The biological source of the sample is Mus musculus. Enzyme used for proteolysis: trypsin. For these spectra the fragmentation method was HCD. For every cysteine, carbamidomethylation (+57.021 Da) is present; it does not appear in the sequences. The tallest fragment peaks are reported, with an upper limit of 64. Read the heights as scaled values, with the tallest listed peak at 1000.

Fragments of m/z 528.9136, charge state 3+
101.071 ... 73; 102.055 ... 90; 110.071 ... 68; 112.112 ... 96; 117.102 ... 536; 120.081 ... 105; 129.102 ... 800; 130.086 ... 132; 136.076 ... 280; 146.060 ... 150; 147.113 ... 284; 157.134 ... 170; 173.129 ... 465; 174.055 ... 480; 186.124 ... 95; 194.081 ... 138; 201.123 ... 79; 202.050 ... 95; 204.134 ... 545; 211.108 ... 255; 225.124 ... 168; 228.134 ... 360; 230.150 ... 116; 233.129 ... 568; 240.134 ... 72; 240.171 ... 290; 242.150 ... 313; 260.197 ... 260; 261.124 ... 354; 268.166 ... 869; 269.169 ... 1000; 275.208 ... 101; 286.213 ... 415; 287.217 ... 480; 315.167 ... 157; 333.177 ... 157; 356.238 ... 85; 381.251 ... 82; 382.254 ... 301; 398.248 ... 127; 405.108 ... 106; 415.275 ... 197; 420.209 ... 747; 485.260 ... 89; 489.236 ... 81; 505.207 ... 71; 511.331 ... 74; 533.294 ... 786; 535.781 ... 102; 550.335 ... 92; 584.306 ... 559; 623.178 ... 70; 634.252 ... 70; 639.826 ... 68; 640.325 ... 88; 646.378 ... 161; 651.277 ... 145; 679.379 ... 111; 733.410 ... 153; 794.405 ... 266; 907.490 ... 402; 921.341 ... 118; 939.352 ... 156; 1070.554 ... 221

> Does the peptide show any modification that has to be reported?
Yes, the following: dioxidation on W6.

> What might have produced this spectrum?
TKCDEW(diox)SIISEGK (very likely, 90%)

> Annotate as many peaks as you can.
102.06 is imm E, 129.10 is y1-H2O+, 130.09 is y1-NH3+, 147.11 is y1+, 186.12 is y2-H2O+, 204.13 is y2+, 230.15 is b2+, 315.17 is y3-H2O+, 333.18 is y3+, 405.11 is int. CDE, 420.21 is y4+, 505.21 is b4+, 533.29 is y5+, 623.18 is int. CDEW(diox), 634.25 is b5+, 646.38 is y6+, 733.41 is y7+, 921.34 is b7-H2O+, 939.35 is b7+